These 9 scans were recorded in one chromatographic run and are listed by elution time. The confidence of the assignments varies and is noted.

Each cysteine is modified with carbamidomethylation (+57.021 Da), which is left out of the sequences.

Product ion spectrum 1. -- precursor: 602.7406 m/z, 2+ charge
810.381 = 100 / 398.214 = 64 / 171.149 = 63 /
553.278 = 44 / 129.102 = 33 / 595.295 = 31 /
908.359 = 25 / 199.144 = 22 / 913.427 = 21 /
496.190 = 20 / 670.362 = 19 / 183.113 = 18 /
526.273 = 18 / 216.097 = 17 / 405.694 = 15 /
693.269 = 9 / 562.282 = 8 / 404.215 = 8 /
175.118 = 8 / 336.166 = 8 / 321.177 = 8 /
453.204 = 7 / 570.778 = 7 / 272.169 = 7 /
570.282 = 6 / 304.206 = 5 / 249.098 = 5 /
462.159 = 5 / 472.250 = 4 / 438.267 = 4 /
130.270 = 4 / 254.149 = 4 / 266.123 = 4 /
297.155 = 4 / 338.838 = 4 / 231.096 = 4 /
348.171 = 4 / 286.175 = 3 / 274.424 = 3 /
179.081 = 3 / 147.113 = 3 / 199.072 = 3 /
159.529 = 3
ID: VVSQS[+79.9663]QPGS[+79.9663]R (leaning, 75%); or VVS[+79.9663]QSQPGS[+79.9663]R (doubtful, 25%)
Source protein: Isoform 4 of CLIP-associating protein 1 (CLASP1, Q7Z460-4) | Location: 683-692
Identified fragments (best match): 171.149 is a2 | 175.118 is y1 | 199.144 is b2 | 286.175 is b3 | 398.214 is y4-98 | 496.190 is y4 | 526.273 is y5-98 | 693.269 is y6-98 | 908.359 is y8-98

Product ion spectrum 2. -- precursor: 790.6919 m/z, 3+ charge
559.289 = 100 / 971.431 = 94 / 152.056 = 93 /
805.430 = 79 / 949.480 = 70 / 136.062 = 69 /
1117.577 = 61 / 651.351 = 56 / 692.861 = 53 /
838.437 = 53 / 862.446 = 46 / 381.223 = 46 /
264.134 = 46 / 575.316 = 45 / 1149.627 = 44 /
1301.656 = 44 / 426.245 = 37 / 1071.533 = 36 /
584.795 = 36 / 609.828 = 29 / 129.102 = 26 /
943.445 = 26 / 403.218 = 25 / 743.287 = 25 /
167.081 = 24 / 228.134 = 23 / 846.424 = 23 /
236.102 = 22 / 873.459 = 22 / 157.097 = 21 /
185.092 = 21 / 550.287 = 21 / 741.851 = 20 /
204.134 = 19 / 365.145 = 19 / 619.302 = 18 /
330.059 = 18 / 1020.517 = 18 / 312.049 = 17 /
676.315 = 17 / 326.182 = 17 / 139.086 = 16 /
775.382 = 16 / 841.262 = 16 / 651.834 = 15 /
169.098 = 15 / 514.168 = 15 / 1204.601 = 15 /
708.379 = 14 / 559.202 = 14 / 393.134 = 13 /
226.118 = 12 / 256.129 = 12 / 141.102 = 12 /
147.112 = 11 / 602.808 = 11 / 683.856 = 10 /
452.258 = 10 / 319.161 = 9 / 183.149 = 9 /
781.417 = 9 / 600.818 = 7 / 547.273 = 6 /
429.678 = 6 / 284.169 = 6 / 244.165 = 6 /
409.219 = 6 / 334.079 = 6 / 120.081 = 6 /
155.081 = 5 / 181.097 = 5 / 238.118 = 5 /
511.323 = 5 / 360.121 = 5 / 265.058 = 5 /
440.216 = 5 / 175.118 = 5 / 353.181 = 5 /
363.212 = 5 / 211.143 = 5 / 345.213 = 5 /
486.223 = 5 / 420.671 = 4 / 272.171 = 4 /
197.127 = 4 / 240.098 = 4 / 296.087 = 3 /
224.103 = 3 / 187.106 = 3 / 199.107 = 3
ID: SRS[+79.9663]PS[+79.9663]PSPLPSPASGPGPGAPGPR (doubtful, 30%); or S[+79.9663]RS[+79.9663]PSPSPLPSPASGPGPGAPGPR (doubtful, 30%); or SRSPS[+79.9663]PS[+79.9663]PLPSPASGPGPGAPGPR (doubtful, 15%); or SRS[+79.9663]PSPS[+79.9663]PLPSPASGPGPGAPGPR (doubtful, 10%)
Source protein: SH3 and multiple ankyrin repeat domains protein 3 (SHANK3, Q9BYB0) | Location: 1709-1732
Identified fragments (best match): 175.118 is y1 | 226.118 is int(PGA) | 238.118 is int(SPA-18) | 256.129 is int(SPA) | 272.171 is y2 | 326.182 is y7^2 | 353.181 is int(PSPA) | 403.218 is y9^2 | 409.219 is y4-17 | 426.245 is y4 | 429.678 is b8-98^2 | 440.216 is int(PSPAS) | 486.223 is b9-98^2 | 550.287 is y13-18^2 | 559.289 is y13^2 | 602.808 is y14^2 | 651.351 is y7 | 708.379 is y8 | 805.430 is y9 | 841.262 is b7-18 | 862.446 is y10 | 949.480 is y11 | 971.431 is b9-98 | 1020.517 is y12 | 1117.577 is y13 | 1204.601 is y14 | 1301.656 is y15

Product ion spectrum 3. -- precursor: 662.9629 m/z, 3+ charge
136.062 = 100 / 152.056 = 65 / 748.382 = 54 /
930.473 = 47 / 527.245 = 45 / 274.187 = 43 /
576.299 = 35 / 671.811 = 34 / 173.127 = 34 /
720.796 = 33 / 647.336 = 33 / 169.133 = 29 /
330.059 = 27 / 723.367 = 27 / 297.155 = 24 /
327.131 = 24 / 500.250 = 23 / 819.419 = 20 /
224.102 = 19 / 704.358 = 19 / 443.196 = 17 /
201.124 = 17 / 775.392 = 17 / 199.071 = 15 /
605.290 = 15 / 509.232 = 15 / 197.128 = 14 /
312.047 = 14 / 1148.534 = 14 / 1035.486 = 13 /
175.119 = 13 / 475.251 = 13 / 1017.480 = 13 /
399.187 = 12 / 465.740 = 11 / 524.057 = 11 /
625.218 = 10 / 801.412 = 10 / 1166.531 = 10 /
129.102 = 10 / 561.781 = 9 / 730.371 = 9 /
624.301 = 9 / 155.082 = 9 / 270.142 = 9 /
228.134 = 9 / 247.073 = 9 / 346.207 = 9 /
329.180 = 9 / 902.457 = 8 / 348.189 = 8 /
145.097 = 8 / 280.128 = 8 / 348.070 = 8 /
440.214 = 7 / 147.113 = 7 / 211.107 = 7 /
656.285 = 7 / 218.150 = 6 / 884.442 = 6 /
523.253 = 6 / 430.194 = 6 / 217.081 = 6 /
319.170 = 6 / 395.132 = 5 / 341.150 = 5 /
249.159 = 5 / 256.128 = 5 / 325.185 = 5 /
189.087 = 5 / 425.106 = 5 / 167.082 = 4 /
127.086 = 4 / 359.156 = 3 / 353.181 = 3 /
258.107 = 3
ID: SLS[+79.9663]EQPVMDTATATEQAK (fairly confident, 85%); or S[+79.9663]LSEQPVMDTATATEQAK (doubtful, 10%)
Modified residues: phosphorylation on S3 | Error: +0.8 ppm | Intensity explained: 38% | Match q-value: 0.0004 | Source protein: Negative elongation factor E (NELFE, P18615) | Location: 49-66 | Order not fixed by the main ion series: S1-L2, S3-Q5, P6-V7, D9-T10
Identified fragments (best match): 129.102 is y1-18 | 147.113 is y1 | 173.127 is a2 | 201.124 is b2 | 218.150 is y2 | 270.142 is b3-98 | 325.185 is int(QPV) | 329.180 is y3-17 | 346.207 is y3 | 359.156 is int(TEQ) | 399.187 is b4-98 | 425.106 is int(S[+79.9663]EQ) | 430.194 is int(ATEQ) | 443.196 is int(PVMD) | 475.251 is y4 | 527.245 is b5-98 | 576.299 is y5 | 624.301 is b6-98 | 625.218 is b5 | 647.336 is y6 | 723.367 is b7-98 | 730.371 is y7-18 | 748.382 is y7 | 801.412 is y8-18 | 819.419 is y8 | 902.457 is y9-18 | 1017.480 is y10-18 | 1035.486 is y10 | 1148.534 is y11-18 | 1166.531 is y11

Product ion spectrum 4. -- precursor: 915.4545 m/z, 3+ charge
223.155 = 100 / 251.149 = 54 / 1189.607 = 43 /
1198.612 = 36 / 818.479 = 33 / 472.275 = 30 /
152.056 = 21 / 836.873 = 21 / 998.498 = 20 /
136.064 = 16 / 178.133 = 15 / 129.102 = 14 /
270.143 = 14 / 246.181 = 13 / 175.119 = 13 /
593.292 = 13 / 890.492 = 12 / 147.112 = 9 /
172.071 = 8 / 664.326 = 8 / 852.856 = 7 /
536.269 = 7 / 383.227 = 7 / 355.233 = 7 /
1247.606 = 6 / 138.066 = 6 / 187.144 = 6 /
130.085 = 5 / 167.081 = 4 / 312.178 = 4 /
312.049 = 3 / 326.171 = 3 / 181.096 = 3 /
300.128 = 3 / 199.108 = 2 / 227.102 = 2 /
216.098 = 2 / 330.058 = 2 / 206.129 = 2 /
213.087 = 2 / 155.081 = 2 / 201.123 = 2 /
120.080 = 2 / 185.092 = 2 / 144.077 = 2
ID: HIPTALPVSGTLSSS[+79.9663]NPDLLQSHHR (doubtful, 20%); or HIPTALPVSGTLS[+79.9663]SSNPDLLQSHHR (doubtful, 15%); or HIPTALPVSGTLSS[+79.9663]SNPDLLQSHHR (doubtful, 15%); or HIPTALPVS[+79.9663]GTLSSSNPDLLQSHHR (doubtful, 15%)
Identified fragments (best match): 175.119 is y1 | 181.096 is int(PT-18) | 185.092 is int(PD-28) | 199.108 is int(PT) | 201.123 is int(LS) | 213.087 is int(PD) | 216.098 is int(QS) | 223.155 is a2 | 251.149 is b2 | 270.143 is int(PTA) | 312.178 is y2 | 326.171 is int(PDL) | 355.233 is int(LLQ) | 383.227 is int(IPTA) | 536.269 is y4 | 664.326 is y5 | 890.492 is y7 | 1198.612 is y10-18 | 1247.606 is y23^2

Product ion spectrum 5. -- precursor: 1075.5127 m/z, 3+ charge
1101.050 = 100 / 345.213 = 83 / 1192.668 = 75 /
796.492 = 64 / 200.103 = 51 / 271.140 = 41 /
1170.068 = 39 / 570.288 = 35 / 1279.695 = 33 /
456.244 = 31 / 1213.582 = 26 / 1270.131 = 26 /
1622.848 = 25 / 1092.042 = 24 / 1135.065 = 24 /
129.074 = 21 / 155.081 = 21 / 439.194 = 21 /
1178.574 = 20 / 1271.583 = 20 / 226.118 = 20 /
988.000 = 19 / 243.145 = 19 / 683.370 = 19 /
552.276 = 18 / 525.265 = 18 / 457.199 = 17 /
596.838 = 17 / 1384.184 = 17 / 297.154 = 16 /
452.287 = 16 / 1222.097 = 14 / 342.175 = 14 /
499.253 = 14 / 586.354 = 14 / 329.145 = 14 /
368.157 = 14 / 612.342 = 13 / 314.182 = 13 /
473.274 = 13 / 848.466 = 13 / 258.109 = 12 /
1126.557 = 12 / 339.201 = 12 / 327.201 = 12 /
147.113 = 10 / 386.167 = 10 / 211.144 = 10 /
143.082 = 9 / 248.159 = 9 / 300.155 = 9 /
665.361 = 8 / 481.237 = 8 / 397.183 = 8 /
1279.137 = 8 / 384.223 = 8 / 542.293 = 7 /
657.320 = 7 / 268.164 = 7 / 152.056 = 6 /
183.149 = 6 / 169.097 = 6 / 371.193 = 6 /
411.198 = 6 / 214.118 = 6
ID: GAAAADLLSSS[+79.9663]PESQHGGTQSPGGGQPLLQPTK (leaning, 75%); or GAAAADLLSS[+79.9663]SPESQHGGTQSPGGGQPLLQPTK (doubtful, 15%); or GAAAADLLS[+79.9663]SSPESQHGGTQSPGGGQPLLQPTK (doubtful, 5%)
Source protein: Tyrosine-protein phosphatase non-receptor type 23 (PTPN23, Q9H3S7) | Location: 1113-1145
Identified fragments (best match): 143.082 is int(AA) | 147.113 is y1 | 155.081 is int(PG) | 183.149 is int(PL-28) | 200.103 is b3 | 211.144 is int(PL) | 214.118 is int(AAA) | 226.118 is int(QP) | 243.145 is a4 | 248.159 is y2 | 258.109 is int(AAD) | 271.140 is b4 | 300.155 is int(ADL) | 314.182 is a5 | 327.201 is y3-18 | 329.145 is int(AAAD) | 339.201 is int(QPL) | 342.175 is b5 | 345.213 is y3 | 371.193 is int(AADL) | 397.183 is int(PGGGQ) | 439.194 is b6-18 | 452.287 is int(QPLL) | 456.244 is y4-17 | 457.199 is b6 | 473.274 is y4 | 542.293 is a7 | 552.276 is b7-18 | 570.288 is b7 | 586.354 is y5 | 596.838 is y12^2 | 665.361 is b8-18 | 683.370 is b8 | 796.492 is y7 | 988.000 is y20^2 | 1092.042 is y22-18^2 | 1101.050 is y22^2 | 1192.668 is y12 | 1271.583 is y25^2 | 1279.137 is y26-98^2 | 1279.695 is y13 | 1622.848 is y17

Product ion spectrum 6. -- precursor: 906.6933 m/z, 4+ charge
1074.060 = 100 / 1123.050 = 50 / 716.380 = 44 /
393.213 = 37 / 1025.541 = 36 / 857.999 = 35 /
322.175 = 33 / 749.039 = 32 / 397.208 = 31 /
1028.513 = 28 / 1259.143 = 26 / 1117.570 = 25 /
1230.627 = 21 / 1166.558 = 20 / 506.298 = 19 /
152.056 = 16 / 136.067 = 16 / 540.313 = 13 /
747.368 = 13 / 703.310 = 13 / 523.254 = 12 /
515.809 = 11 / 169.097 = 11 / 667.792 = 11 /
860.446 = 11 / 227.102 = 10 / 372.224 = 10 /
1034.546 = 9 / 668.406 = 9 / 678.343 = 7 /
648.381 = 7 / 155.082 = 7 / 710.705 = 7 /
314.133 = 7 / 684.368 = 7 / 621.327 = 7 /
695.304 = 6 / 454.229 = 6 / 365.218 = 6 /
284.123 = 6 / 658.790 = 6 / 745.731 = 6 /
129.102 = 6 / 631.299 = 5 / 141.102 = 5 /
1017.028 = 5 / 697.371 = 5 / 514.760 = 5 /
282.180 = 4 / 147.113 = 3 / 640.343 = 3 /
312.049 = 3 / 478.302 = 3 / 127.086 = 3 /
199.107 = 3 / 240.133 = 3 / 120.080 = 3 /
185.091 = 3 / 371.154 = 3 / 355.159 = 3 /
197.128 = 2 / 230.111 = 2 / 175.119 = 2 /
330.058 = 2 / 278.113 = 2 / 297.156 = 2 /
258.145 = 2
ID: [-17.0265]-QLPALDGSLMGPESPPAQEEEAPVS[+79.9663]PHKKPAPQK (fairly confident, 90%)
Modified residues: cyclisation to pyroglutamate on the N-terminus and phosphorylation on S25 | Error: +1.7 ppm | Intensity explained: 72% | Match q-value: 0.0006 | Source protein: Protein KRI1 homolog (KRI1, Q8N9T8) | Location: 615-648 | Order not fixed by the main ion series: Q1-P3, S8-E13, P15-A22, P23-S25, P26-K28, P30-A31, P32-Q33
Identified fragments: 127.086 is int(GP-28) | 129.102 is y1-18 | 141.102 is int(PA-28) | 147.113 is y1 | 155.082 is int(GP) | 169.097 is int(PA) | 185.091 is int(SP) | 197.128 is a2 | 199.107 is int(PE-28) | 227.102 is int(PE) | 258.145 is y2-17 | 282.180 is int(LPA) | 284.123 is int(GPE) | 297.156 is int(PAQ) | 314.133 is int(PES) | 322.175 is b3 | 365.218 is a4 | 371.154 is int(GPES) | 372.224 is y3 | 393.213 is b4 | 397.208 is int(PALD) | 454.229 is int(PALDG) | 478.302 is a5 | 506.298 is b5 | 515.809 is y9^2 | 523.254 is int(PPAQE) | 540.313 is y5 | 621.327 is b6 | 648.381 is y12-98^2 | 668.406 is y6 | 678.343 is b7 | 697.371 is y12^2 | 747.368 is b8-18 | 749.039 is y20^3 | 860.446 is b9-18 | 1025.541 is y19-98^2 | 1074.060 is y20-98^2 | 1117.570 is y21-98^2 | 1123.050 is y20^2 | 1166.558 is y21^2 | 1230.627 is y23-98^2 | 1259.143 is y24-98^2

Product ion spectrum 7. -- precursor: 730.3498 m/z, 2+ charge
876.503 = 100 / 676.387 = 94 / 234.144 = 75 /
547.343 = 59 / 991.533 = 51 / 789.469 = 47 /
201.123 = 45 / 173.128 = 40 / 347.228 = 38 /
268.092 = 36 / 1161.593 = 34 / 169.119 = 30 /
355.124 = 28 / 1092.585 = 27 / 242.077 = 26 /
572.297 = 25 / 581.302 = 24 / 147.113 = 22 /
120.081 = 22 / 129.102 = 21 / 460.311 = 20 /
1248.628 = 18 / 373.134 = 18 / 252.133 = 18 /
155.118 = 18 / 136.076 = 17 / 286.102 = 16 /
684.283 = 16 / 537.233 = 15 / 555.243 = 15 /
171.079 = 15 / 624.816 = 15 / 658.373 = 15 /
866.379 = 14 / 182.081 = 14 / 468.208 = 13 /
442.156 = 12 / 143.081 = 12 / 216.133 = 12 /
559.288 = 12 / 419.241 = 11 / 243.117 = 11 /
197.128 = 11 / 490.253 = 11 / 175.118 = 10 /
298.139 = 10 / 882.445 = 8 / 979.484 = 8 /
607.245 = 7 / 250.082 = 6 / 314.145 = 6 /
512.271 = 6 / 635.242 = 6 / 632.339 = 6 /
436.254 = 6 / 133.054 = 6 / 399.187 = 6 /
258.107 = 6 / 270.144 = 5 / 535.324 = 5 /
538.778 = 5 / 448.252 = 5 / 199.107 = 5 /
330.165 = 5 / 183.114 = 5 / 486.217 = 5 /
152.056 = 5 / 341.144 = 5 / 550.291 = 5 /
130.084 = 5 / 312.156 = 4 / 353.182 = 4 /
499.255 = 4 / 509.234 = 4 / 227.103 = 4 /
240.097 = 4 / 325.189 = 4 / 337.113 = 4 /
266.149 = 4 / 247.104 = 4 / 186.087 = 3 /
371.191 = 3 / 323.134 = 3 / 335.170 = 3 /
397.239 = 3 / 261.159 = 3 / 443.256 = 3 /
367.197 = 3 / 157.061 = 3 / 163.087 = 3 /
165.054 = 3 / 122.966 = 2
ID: LSS[+79.9663]TDSLESLLSK (confident, 98%)
Modified residues: phosphorylation on S3 | Error: -0.3 ppm | Intensity explained: 56% | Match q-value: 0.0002 | Source protein: Isoform 2 of HBS1-like protein (HBS1L, Q9Y450-2) | Location: 244-256 | Order not fixed by the main ion series: L1-S2
Identified fragments: 129.102 is y1-18 | 130.084 is y1-17 | 147.113 is y1 | 173.128 is a2 | 183.114 is b2-18 | 201.123 is b2 | 216.133 is y2-18 | 234.144 is y2 | 270.144 is b3-98 | 312.156 is int(SLE-18) | 330.165 is int(SLE) | 347.228 is y3 | 371.191 is b4-98 | 460.311 is y4 | 486.217 is b5-98 | 547.343 is y5 | 581.302 is y11-98^2 | 624.816 is y12-98^2 | 658.373 is y6-18 | 676.387 is y6 | 789.469 is y7 | 876.503 is y8 | 991.533 is y9 | 1092.585 is y10 | 1161.593 is y11-98 | 1248.628 is y12-98

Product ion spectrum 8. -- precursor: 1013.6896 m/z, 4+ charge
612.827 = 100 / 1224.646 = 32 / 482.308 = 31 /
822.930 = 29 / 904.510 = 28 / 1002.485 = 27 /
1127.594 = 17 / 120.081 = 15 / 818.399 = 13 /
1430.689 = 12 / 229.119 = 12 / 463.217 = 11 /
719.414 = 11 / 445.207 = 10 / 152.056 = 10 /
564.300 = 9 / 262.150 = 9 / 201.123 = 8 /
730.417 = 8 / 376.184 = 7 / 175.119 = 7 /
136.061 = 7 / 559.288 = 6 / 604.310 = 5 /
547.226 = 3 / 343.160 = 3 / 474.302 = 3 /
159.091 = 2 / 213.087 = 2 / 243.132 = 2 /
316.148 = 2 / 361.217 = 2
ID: KFDS[+79.9663]VAFGESQSEDEQFENDLETDPPNWQQLVSR (doubtful, 25%); or KFDSVAFGESQS[+79.9663]EDEQFENDLETDPPNWQQLVSR (doubtful, 15%); or KFDSVAFGES[+79.9663]QSEDEQFENDLETDPPNWQQLVSR (doubtful, 15%)
Identified fragments (best match): 120.081 is Imm-F | 159.091 is Imm-W | 175.119 is y1 | 201.123 is int(DL-28) | 213.087 is int(DP) | 229.119 is int(DL) | 243.132 is int(LE) | 262.150 is y2 | 343.160 is int(NDL) | 361.217 is y3 | 474.302 is y4 | 559.288 is b5-98 | 564.300 is y9^2 | 604.310 is y10-17^2 | 612.827 is y10^2 | 730.417 is y6 | 1127.594 is y9 | 1224.646 is y10

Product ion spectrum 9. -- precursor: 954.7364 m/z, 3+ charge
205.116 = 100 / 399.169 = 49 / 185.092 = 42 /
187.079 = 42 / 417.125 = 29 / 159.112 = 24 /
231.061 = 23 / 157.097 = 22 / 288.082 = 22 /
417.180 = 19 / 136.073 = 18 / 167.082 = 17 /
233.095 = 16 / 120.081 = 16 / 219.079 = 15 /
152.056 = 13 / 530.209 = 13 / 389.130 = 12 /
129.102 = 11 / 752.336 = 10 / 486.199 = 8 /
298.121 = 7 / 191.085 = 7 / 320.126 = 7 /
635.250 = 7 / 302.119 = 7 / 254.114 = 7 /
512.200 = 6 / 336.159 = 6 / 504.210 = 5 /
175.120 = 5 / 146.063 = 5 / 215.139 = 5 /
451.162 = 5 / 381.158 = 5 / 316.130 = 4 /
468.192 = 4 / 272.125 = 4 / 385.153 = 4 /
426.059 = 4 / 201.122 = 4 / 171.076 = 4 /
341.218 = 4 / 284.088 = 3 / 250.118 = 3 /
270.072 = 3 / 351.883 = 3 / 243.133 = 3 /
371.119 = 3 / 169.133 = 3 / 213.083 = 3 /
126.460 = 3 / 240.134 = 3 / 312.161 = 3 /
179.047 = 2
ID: DDGELGGNFLHSFQNDNYSPSMTMSV (fairly confident, 90%)
Modified residues: none | Error: -1.2 ppm | Intensity explained: 48% | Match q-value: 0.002 | Source protein: Single-stranded DNA-binding protein 3 (SSBP3, Q9BWW4) | Location: 363-388 | Order not fixed by the main ion series: G6-S19, P20-T23, S25-V26
Identified fragments: 120.081 is Imm-F | 136.073 is Imm-Y | 205.116 is y2 | 231.061 is b2 | 254.114 is int(SPS-18) | 270.072 is b3-18 | 272.125 is int(SPS) | 288.082 is b3 | 298.121 is int(PSM-18) | 302.119 is int(SMT-18) | 316.130 is int(PSM) | 320.126 is int(SMT) | 336.159 is y3 | 389.130 is a4 | 417.125 is b4 | 417.180 is int(PSMT) | 512.200 is b5-18 | 530.209 is b5 | 635.250 is int(PSMTMS) | 752.336 is y7

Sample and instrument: The sample is from Homo sapiens. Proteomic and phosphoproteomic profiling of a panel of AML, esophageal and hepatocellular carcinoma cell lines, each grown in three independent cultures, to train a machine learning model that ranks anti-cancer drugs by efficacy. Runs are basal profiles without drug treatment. Sample conditions: material: cancer cell line. The peptides result from digestion with trypsin. The measurements were made on Q Exactive Plus.